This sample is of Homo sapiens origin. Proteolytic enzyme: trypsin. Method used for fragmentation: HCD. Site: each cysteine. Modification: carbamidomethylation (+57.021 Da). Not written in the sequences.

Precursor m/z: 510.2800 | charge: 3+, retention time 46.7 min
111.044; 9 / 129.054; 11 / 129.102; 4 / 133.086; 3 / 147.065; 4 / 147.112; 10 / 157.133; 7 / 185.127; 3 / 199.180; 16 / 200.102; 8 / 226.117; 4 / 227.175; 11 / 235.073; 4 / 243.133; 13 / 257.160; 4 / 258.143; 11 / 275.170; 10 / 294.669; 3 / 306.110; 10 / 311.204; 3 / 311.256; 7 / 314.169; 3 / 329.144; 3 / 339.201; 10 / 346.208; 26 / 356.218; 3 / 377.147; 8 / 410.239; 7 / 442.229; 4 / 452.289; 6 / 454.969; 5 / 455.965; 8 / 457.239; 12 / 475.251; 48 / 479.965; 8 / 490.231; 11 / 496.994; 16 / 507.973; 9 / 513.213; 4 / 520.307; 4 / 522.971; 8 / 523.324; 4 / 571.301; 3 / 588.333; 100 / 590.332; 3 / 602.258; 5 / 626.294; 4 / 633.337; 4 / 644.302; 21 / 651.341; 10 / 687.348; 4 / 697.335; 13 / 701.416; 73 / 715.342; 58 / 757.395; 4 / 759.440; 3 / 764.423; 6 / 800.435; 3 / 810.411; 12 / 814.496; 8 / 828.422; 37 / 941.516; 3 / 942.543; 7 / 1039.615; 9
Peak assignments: 147.112 -> y_1+; 275.170 -> y_2+; 346.208 -> y_3+; 475.251 -> y_4+; 588.333 -> y_5+; 294.669 -> y_5++; 701.416 -> y_6+; 814.496 -> y_7+; 942.543 -> y_9+; 1039.615 -> y_10+; 520.307 -> y_10++; 185.127 -> b_2+; 490.231 -> b_5+; 644.302 -> b_7+; 715.342 -> b_8+; 828.422 -> b_9+; 941.516 -> b_10+; 129.102 -> y_1-H2O+; 257.160 -> y_2-H2O+; 258.143 -> y_2-NH3+; 457.239 -> y_4-H2O+; 571.301 -> y_5-NH3+; 626.294 -> b_7-H2O+; 651.341 -> b_8-CH4SO+; 697.335 -> b_8-H2O+; 764.423 -> b_9-CH4SO+; 810.411 -> b_9-H2O+; 157.133 -> a_2+; 687.348 -> a_8+; 800.435 -> a_9+; 199.180 -> LL-CO internal; 200.102 -> AQ internal; 226.117 -> APG internal; 227.175 -> LL internal; 235.073 -> SM[Oxidation] internal; 243.133 -> LE internal; 306.110 -> ASM[Oxidation] internal; 314.169 -> LEA internal; 329.144 -> EAQ internal; 339.201 -> PGAL internal; 356.218 -> LLE internal; 377.147 -> ASM[Oxidation]A internal; 442.229 -> LEAQ internal
Call: IASM[Oxidation]APGALLLEAQK
How sure: highly likely
Modified residues: oxidation on M4
Calculated mass: 1527.8331 Da
Backbone bonds with an ion: 11 of 14
From protein: Vacuolar protein sorting-associated protein 16 homolog (VPS16, Q9H269)
Protein positions: 340-354
Protein's organism: Homo sapiens
Neutral mass: 1527.818 Da